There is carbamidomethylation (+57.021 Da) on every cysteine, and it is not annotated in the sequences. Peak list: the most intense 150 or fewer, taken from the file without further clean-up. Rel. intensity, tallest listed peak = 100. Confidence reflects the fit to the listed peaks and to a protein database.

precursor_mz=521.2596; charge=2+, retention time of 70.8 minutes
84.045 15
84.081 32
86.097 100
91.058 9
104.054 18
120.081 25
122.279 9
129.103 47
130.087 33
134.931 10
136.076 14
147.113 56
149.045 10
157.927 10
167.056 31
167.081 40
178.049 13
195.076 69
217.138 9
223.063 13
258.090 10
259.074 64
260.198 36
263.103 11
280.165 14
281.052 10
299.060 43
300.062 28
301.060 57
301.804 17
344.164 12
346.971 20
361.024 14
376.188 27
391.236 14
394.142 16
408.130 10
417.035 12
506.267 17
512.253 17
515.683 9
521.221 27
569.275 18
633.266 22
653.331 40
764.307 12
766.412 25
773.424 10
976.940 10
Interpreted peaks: 147.113 is y1, 260.198 is y2, 391.236 is y3, 506.267 is y4, 653.331 is y5, 766.412 is y6, 129.103 is y1-18, 130.087 is y1-17, 258.090 is b2-18, 259.074 is b2-17, 633.266 is b5-18, 764.307 is b6-18, 512.253 is precursor-18(2+), 263.103 is FD internal, 376.188 is IFD internal, 394.142 is FDM internal, 84.045 is Imm-Q-17, 84.081 is Imm-K-17, 86.097 is Imm-L/I, 104.054 is Imm-M, 120.081 is Imm-F
Putative peptide: QM[+15.9949]IFDMLK [0.99]
Chemical formula: C46H76N10O13S2; Precursor mass error: +1.1 ppm; Explained intensity: 54%; Cleavages seen: 6 of 7

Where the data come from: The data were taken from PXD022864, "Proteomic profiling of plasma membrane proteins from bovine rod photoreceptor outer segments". The study's record names Bos taurus and Mus musculus. Sample details: material: retina serial section; section number: 2. The peptides result from digestion with trypsin. MS2 spectra: HCD, acquired on Q Exactive HF.